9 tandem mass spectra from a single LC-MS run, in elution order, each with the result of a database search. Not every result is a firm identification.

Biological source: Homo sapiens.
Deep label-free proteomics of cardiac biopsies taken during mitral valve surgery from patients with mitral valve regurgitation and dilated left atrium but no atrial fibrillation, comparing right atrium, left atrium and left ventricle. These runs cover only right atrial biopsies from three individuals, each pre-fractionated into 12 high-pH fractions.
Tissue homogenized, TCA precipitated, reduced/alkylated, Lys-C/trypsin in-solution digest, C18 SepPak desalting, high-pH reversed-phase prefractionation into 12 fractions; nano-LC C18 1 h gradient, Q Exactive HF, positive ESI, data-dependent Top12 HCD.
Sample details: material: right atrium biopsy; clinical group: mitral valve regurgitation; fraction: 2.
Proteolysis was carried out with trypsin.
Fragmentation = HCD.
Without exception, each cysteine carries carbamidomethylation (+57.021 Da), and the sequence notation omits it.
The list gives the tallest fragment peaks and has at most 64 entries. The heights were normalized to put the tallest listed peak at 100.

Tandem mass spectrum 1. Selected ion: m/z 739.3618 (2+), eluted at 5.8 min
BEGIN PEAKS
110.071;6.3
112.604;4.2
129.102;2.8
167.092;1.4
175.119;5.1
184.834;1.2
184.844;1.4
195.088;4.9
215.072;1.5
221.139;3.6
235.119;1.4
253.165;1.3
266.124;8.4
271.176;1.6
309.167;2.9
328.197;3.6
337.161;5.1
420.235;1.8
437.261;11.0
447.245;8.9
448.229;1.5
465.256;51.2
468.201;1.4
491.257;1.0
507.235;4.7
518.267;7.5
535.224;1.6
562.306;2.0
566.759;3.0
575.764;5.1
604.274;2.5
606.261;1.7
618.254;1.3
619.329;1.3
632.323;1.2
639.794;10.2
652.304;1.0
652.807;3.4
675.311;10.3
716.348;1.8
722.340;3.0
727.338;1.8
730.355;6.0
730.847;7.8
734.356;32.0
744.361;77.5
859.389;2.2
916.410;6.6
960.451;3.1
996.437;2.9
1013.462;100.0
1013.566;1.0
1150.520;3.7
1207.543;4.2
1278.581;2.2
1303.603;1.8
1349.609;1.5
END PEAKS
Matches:
- KAAGHPGDPESQQR, probability 99%
Chemical formula: C60H96N22O22
Neutral mass: 1476.709 Da
Marked peaks: immonium H 110.071 | internal-GH-CO 167.092 | y1 175.119 | internal-GH 195.088 | internal-HP 235.119 | b3-H2O 253.165 | internal-AGH 266.124 | b3 271.176 | b4 328.197 | internal-AAGH 337.161 | a5 437.261 | b5-H2O 447.245 | b5-NH3 448.229 | b5 465.256 | y9^2+ 507.235 | y4 518.267 | b6 562.306 | y10-H2O^2+ 566.759 | y10^2+ 575.764 | y11^2+ 604.274 | b7 619.329 | y12^2+ 639.794 | b13^2+ 652.304 | y13^2+ 675.311 | b8-H2O 716.348 | y6-NH3 727.338 | parent-H2O^2+ 730.355 | parent-NH3^2+ 730.847 | b8 734.356 | y6 744.361 | y7 859.389 | y8 916.410 | b10 960.451 | y9-NH3 996.437 | y9 1013.462 | y10 1150.520 | y11 1207.543 | y12 1278.581 | b13 1303.603 | y13 1349.609

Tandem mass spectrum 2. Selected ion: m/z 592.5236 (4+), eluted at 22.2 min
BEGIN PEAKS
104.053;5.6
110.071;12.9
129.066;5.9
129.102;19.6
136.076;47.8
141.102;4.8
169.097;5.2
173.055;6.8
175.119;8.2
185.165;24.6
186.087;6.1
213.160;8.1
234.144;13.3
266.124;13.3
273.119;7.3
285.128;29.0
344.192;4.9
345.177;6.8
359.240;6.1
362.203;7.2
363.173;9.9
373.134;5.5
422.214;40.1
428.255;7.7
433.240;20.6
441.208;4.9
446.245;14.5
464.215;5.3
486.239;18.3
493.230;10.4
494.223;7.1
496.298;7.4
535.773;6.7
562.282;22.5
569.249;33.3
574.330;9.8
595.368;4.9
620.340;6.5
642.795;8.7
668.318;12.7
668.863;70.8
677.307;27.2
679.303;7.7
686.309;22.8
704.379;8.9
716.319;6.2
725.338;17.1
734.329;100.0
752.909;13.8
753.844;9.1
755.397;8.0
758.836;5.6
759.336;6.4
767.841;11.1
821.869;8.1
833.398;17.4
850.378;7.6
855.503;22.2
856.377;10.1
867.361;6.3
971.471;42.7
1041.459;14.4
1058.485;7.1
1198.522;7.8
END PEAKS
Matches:
- HQGVM(ox)VGMGQKDSYVGDEAQSK, probability 99%
Chemical formula: C97H155N29O36S2
Neutral mass: 2366.065 Da
Marked peaks: immonium M 104.053 | immonium H 110.071 | y1-H2O 129.102 | immonium Y 136.076 | internal-GD 173.055 | y2 234.144 | b2 266.124 | b5^2+ 285.128 | y3-H2O 344.192 | y3-NH3 345.177 | y3 362.203 | b7^2+ 363.173 | internal-GDEA 373.134 | b4 422.214 | y4 433.240 | internal-KDSY 494.223 | y5 562.282 | b5 569.249 | b12^2+ 642.795 | b6 668.318 | y6 677.307 | b13^2+ 686.309 | y7-H2O 716.319 | b7 725.338 | y7 734.329 | b14-H2O^2+ 758.836 | b14-H2O^2+ M+1 759.336 | b14^2+ 767.841 | y15^2+ 821.869 | y8 833.398 | y16^2+ 850.378 | b8 856.377 | b10 1041.459 | y11 1198.522
Likely co-fragmented peptide: AGGSPAPGPETPAISPSKR (3+, m/z 592.98): b2 129.066 | y1 175.119 | b3 186.087 | b4 273.119 | b6 441.208 | y5 574.330 | y8 855.503

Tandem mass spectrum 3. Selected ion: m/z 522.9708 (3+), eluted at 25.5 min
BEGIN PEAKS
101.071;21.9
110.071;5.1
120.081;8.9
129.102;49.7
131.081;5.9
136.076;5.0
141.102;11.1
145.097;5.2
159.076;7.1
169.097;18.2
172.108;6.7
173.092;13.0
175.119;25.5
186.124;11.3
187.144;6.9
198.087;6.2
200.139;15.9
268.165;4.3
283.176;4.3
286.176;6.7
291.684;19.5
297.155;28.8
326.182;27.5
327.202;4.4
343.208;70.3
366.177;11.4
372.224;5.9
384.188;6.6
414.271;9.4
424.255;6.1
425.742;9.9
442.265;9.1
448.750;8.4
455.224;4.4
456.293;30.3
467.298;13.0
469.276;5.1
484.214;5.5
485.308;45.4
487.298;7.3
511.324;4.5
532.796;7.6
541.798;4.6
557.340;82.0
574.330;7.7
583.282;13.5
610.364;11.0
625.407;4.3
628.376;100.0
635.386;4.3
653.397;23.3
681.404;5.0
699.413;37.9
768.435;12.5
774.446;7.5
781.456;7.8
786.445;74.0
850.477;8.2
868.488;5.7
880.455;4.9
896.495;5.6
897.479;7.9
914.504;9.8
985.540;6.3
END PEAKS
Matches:
- AKTALPAQSAATLPAR, probability 99%
Chemical formula: C68H119N21O21
Neutral mass: 1565.891 Da
Marked peaks: immonium Q 101.071 | internal-SA-CO 131.081 | internal-PA-CO 141.102 | internal-TA-CO 145.097 | internal-SA 159.076 | internal-PA 169.097 | y3^2+ 172.108 | internal-TA 173.092 | y1 175.119 | b2 200.139 | internal-TAL-H2O 268.165 | b3-H2O 283.176 | internal-TAL 286.176 | b6^2+ 291.684 | internal-PAQ 297.155 | y3-NH3 326.182 | b7^2+ 327.202 | y3 343.208 | b4 372.224 | internal-PAQS 384.188 | internal-KTAL 414.271 | b9-H2O^2+ 425.742 | y9-H2O^2+ 448.750 | internal-PAQSA 455.224 | y4 456.293 | b5-H2O 467.298 | b5 485.308 | y11-H2O^2+ 532.796 | y11^2+ 541.798 | y5 557.340 | y6-H2O 610.364 | a7 625.407 | y6 628.376 | b7-H2O 635.386 | b7 653.397 | y7-H2O 681.404 | y7 699.413 | y8-H2O 768.435 | b8 781.456 | y8 786.445 | b9-H2O 850.477 | b9 868.488 | y9-H2O 896.495 | y9-NH3 897.479 | y9 914.504 | y10 985.540

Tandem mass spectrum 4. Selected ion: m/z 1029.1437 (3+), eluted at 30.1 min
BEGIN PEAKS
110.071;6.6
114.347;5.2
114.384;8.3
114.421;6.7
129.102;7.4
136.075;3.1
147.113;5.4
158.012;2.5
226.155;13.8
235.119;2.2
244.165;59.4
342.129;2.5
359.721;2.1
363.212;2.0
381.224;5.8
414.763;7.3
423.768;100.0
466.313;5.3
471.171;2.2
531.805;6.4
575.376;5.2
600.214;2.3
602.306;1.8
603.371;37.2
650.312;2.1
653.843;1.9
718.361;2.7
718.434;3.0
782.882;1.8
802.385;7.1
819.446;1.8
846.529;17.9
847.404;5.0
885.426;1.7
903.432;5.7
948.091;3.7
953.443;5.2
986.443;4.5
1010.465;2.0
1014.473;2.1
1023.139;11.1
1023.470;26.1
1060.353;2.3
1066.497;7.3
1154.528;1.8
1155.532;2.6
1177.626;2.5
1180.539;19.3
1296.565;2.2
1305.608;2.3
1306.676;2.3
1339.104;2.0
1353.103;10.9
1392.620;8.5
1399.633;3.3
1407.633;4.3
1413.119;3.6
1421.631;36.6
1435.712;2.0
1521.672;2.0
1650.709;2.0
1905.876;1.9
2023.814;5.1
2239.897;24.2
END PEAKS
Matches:
- RVSVCAETYNPDEEEEDTDPRVIHPK, probability 99%
Chemical formula: C129H201N37O49S
Neutral mass: 3084.409 Da
Marked peaks: immonium H 110.071 | y1-H2O 129.102 | immonium Y 136.075 | y1 147.113 | y2-H2O 226.155 | internal-HP 235.119 | y2 244.165 | internal-PDE 342.129 | y3-H2O 363.212 | y3 381.224 | y7^2+ 423.768 | internal-PRVI 466.313 | internal-PDEE 471.171 | y9^2+ 531.805 | internal-PDEEE 600.214 | b5 602.306 | internal-PRVIH 603.371 | y11^2+ 653.843 | y12^2+ 718.361 | y13^2+ 782.882 | b7 802.385 | y7 846.529 | y14^2+ 847.404 | b8-H2O 885.426 | b8 903.432 | y16^2+ 953.443 | y17^2+ 1010.465 | parent-H2O^3+ 1023.139 | parent-NH3^3+ 1023.470 | b9 1066.497 | y10 1177.626 | b10 1180.539 | b22^2+ 1296.565 | y11 1306.676 | b23^2+ 1353.103 | b12 1392.620 | b24-NH3^2+ 1413.119 | b24^2+ 1421.631 | y12 1435.712 | b13 1521.672 | b14 1650.709 | y16 1905.876 | b17 2023.814 | b19 2239.897

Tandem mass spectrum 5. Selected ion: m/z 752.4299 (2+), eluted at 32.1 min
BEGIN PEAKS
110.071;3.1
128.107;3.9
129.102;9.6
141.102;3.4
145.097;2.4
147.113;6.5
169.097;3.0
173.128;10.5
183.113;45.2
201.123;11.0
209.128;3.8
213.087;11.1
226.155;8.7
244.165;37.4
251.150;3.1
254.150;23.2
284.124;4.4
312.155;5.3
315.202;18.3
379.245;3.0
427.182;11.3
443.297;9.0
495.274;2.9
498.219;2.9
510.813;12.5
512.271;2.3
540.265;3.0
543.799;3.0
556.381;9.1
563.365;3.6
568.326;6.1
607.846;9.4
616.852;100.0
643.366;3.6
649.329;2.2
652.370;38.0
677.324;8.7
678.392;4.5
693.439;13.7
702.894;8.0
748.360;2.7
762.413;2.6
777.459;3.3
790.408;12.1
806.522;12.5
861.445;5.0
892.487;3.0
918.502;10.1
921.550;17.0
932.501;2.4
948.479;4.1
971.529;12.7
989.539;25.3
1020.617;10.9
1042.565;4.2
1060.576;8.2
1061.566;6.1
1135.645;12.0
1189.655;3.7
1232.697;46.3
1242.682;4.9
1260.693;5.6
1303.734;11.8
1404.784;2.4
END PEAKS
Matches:
- VTAPDVDLHLKAPK, probability 99%
Chemical formula: C68H114N18O20
Neutral mass: 1502.845 Da
Marked peaks: immonium H 110.071 | y1-H2O 129.102 | internal-AP-CO 141.102 | y1 147.113 | internal-AP 169.097 | a2 173.128 | b2-H2O 183.113 | b2 201.123 | internal-PD 213.087 | y2-H2O 226.155 | y2 244.165 | internal-LH 251.150 | b3-H2O 254.150 | internal-APD 284.124 | internal-PDV 312.155 | y3 315.202 | internal-HLK 379.245 | internal-PDVD 427.182 | y4 443.297 | y9^2+ 510.813 | internal-PDVDL 540.265 | y5 556.381 | y10^2+ 568.326 | y11-H2O^2+ 607.846 | y11^2+ 616.852 | y12-H2O^2+ 643.366 | y12^2+ 652.370 | internal-PDVDLH 677.324 | y6 693.439 | y13^2+ 702.894 | y7 806.522 | y8 921.550 | b9 948.479 | y9 1020.617 | b10 1061.566 | y10 1135.645 | b11 1189.655 | y11 1232.697 | b12-H2O 1242.682 | b12 1260.693 | y12 1303.734 | y13 1404.784

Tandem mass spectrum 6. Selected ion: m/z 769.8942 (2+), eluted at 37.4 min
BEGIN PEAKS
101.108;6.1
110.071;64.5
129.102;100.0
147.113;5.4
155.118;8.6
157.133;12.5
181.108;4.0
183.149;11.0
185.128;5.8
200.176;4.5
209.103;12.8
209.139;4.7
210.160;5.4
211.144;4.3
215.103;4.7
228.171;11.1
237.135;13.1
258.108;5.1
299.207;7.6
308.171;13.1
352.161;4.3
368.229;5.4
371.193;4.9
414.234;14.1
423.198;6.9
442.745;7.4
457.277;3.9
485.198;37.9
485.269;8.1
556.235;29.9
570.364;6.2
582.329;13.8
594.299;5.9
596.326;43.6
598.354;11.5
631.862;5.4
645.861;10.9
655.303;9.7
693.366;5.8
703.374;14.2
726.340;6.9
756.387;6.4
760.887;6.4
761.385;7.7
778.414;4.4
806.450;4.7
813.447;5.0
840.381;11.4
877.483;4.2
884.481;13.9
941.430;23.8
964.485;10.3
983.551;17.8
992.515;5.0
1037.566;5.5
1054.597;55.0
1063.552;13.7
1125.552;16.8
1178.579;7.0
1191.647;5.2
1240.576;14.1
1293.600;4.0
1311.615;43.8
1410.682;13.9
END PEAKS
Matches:
- KVASSASEELQSFR, probability 60%
Neutral mass: 1537.774 Da
Marked peaks: a1 101.108 | a2 200.176 | b2-H2O 210.160 | b2-NH3 211.144 | b2 228.171 | b3 299.207 | b4-H2O 368.229 | parent-H2O^2+ 760.887 | parent-NH3^2+ 761.385 | y11 1240.576 | y12-H2O 1293.600 | y12 1311.615 | y13 1410.682

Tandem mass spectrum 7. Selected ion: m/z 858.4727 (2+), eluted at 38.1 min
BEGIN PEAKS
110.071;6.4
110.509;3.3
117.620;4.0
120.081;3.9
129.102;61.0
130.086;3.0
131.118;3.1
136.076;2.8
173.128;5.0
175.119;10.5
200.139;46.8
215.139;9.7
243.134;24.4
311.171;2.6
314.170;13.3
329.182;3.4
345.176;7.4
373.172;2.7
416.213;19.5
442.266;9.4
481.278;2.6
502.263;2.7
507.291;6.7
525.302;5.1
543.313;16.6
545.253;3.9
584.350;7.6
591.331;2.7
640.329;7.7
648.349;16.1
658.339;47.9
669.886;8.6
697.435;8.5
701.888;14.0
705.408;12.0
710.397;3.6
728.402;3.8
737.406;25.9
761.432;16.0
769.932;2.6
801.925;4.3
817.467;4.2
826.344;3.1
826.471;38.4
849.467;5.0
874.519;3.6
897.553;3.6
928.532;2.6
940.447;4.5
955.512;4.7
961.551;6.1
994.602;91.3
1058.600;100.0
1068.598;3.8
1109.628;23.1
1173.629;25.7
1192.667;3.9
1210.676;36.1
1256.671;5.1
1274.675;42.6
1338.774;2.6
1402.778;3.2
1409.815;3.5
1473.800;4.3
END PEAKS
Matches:
- LEAKTDPSILGGM(ox)IVR, probability 99%
Chemical formula: C74H130N20O24S
Neutral mass: 1714.931 Da
Marked peaks: y1 175.119 | internal-AK 200.139 | a2 215.139 | b2 243.134 | internal-EAK-H2O 311.171 | b3 314.170 | internal-EAK 329.182 | internal-KTD 345.176 | internal-AKTD 416.213 | b4 442.266 | y9^2+ 481.278 | b5-H2O 525.302 | b5 543.313 | y6-CH4SO 584.350 | y5 591.331 | b6-H2O 640.329 | y6 648.349 | b6 658.339 | y13-CH4SO^2+ 669.886 | y7-CH4SO 697.435 | y13^2+ 701.888 | y14-CH4SO^2+ 705.408 | y14-H2O^2+ 728.402 | y14^2+ 737.406 | y7 761.432 | y15-CH4SO^2+ 769.932 | y15^2+ 801.925 | parent-CH4SO^2+ 826.471 | parent-H2O^2+ 849.467 | y8 874.519 | y9-CH4SO 897.553 | b9 955.512 | y9 961.551 | y10-CH4SO 994.602 | y10 1058.600 | b10 1068.598 | y11-CH4SO 1109.628 | y11 1173.629 | y12-CH4SO 1210.676 | y12-H2O 1256.671 | y12 1274.675 | y13-CH4SO 1338.774 | y13 1402.778 | y14-CH4SO 1409.815 | y14 1473.800

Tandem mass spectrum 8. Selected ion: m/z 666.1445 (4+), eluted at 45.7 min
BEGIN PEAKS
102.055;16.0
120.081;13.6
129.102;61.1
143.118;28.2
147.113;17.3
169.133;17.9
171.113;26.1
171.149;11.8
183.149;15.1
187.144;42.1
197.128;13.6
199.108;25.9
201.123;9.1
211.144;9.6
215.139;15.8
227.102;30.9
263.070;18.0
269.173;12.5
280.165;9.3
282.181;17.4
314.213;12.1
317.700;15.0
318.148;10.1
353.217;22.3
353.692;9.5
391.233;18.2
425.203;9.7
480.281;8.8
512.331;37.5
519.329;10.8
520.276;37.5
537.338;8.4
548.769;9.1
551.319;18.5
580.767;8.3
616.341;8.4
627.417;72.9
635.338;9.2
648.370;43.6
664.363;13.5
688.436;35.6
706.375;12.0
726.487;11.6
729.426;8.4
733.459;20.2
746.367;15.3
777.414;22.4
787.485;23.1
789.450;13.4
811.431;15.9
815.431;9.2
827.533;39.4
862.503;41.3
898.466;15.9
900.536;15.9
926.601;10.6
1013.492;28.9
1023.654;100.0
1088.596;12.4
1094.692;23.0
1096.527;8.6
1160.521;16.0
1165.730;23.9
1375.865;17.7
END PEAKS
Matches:
- TIKPPPVEPEPTPIAAPVTVPVVGKK, probability 99%
Chemical formula: C125H209N29O34
Neutral mass: 2660.549 Da
Marked peaks: immonium E 102.055 | y1-H2O 129.102 | y1 147.113 | internal-PT-CO 171.113 | internal-PI-CO 183.149 | a2 187.144 | b2-H2O 197.128 | internal-PT 199.108 | internal-VT 201.123 | internal-PI 211.144 | b2 215.139 | internal-EP 227.102 | b5^2+ 269.173 | internal-PIA 282.181 | y6^2+ 314.213 | b6^2+ 317.700 | internal-PIAA 353.217 | internal-PPPV 391.233 | internal-PEPT 425.203 | b9^2+ 480.281 | y10^2+ 512.331 | b5-H2O 519.329 | internal-PPPVE 520.276 | b5 537.338 | internal-PTPIAA 551.319 | y6 627.417 | b12-NH3^2+ 635.338 | y14^2+ 688.436 | y7 726.487 | b7 733.459 | y16^2+ 787.485 | y8 827.533 | b8 862.503 | y18^2+ 900.536 | y9 926.601 | y10 1023.654 | b10 1088.596 | y11 1094.692 | y12 1165.730 | y14 1375.865

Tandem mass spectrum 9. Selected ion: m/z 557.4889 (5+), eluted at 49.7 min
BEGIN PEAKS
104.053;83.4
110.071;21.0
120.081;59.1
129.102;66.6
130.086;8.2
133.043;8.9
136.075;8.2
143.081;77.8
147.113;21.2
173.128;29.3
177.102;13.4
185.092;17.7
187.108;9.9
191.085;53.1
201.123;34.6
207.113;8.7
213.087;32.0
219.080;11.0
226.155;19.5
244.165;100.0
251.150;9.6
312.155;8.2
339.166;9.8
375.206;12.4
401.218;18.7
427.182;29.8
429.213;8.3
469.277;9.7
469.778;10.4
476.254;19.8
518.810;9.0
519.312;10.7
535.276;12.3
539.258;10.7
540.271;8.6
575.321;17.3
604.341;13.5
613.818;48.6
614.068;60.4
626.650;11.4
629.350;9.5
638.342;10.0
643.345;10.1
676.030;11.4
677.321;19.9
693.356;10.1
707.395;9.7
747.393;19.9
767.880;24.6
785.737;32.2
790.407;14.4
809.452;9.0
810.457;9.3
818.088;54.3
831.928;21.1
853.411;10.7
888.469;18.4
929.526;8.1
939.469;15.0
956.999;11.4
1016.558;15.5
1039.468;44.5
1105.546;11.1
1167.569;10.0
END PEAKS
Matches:
- ISMPDVDLHLKGPNVKGEYDVTMPK, probability 99%
Chemical formula: C123H199N31O38S2
Neutral mass: 2782.408 Da
Marked peaks: immonium M 104.053 | immonium H 110.071 | y1-H2O 129.102 | y1-NH3 130.086 | immonium Y 136.075 | y1 147.113 | a2 173.128 | internal-PD-CO 185.092 | internal-SM-CO 191.085 | b2 201.123 | internal-PD 213.087 | internal-SM 219.080 | y2-H2O 226.155 | y2 244.165 | internal-LH 251.150 | internal-PDV 312.155 | y3 375.206 | a4 401.218 | internal-PDVD 427.182 | b4 429.213 | y4 476.254 | y5 575.321 | y17^3+ 638.342 | y18^3+ 676.030 | internal-PDVDLH 677.321 | y20^3+ 747.393 | y14^2+ 767.880 | y21^3+ 785.737 | y22^3+ 818.088 | y15^2+ 831.928 | y7 853.411 | y16^2+ 888.469 | y17^2+ 956.999 | y9 1039.468 | y10 1167.569